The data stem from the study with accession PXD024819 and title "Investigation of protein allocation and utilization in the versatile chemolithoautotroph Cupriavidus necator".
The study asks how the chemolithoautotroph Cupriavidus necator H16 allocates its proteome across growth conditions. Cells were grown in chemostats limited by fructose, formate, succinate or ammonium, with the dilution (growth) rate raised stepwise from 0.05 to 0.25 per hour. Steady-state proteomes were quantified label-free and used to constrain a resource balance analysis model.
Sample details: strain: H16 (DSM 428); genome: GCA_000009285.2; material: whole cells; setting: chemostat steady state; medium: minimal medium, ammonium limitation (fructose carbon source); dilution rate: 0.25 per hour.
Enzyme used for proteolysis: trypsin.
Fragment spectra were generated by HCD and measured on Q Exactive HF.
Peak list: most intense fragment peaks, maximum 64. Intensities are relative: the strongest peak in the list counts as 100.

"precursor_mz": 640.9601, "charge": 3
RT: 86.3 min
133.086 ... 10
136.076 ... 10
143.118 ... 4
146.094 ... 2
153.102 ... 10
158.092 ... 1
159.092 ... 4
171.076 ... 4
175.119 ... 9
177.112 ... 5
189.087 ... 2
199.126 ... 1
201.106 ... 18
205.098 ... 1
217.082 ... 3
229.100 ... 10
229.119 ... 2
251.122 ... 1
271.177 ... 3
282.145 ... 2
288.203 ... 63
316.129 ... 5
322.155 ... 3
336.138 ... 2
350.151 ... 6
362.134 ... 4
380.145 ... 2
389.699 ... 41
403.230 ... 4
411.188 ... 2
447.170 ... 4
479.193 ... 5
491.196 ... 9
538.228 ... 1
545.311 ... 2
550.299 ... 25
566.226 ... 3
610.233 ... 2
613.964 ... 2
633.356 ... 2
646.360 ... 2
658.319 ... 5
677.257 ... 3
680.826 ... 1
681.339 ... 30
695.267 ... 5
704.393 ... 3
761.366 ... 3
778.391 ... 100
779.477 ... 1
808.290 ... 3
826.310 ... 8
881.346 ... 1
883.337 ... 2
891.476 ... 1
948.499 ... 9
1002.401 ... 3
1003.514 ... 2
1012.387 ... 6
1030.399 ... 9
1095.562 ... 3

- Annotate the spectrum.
  136.076 = immonium Y, 158.092 = y1-NH3, 159.092 = immonium W, 175.119 = y1, 189.087 = a2, 201.106 = int(PM-CO), 205.098 = int(FG), 217.082 = b2, 229.100 = int(PM), 229.119 = int(DL), 271.177 = y2-NH3, 288.203 = y2, 316.129 = int(WE), 322.155 = int(YW-CO), 336.138 = int(MFG), 350.151 = int(YW), 362.134 = b3-H2O, 380.145 = b3, 389.699 = y6 2+, 403.230 = y3, 447.170 = int(WEM), 479.193 = int(YWE), 491.196 = int(PMFD), 538.228 = a4, 550.299 = y4, 566.226 = b4, 610.233 = int(YWEM), 677.257 = b5-H2O, 681.339 = y5, 695.267 = b5, 761.366 = y6-NH3, 778.391 = y6, 808.290 = b6-H2O, 826.310 = b6, 891.476 = y7, 948.499 = y8, 1002.401 = a8, 1012.387 = b8-H2O, 1030.399 = b8, 1095.562 = y9

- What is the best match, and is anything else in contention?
  N(deam)TYWEMFGLPMFDLR - very high, 99%

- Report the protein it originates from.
  Ribulose bisphosphate carboxylase small subunit, plasmid (cbbS, Q59102), residues 45 to 59 (shared; other genes: 1).